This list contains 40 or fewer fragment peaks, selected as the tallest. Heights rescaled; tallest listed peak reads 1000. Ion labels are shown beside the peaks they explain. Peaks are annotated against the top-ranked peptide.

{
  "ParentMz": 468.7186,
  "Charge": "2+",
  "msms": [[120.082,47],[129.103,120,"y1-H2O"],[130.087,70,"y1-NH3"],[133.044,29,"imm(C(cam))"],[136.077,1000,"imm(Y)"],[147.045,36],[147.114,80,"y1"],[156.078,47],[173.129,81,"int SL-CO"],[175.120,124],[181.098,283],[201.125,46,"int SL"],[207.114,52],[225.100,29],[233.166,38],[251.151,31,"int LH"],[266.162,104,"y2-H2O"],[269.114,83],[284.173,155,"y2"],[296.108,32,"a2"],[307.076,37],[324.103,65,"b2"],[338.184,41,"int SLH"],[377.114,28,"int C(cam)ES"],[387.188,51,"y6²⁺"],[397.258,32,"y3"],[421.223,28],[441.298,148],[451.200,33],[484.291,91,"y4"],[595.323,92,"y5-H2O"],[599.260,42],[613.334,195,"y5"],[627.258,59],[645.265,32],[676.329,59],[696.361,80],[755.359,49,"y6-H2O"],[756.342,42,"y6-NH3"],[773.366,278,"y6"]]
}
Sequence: YC(cam)ESLHK (99%)
Mods: carbamidomethylation on C2
Formula: C40H61N11O13S
Observed mass: 935.423 Da

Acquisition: The sample was taken from Arabidopsis thaliana. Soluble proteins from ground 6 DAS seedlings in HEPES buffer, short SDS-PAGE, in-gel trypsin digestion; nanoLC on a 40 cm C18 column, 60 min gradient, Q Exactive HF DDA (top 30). Sample conditions: strain: Col-0; genotype: wild type; material: seedlings (cotyledons); treatment: lincomycin; time: 6 days after sowing; extract: soluble protein fraction. Proteolysis was carried out with trypsin.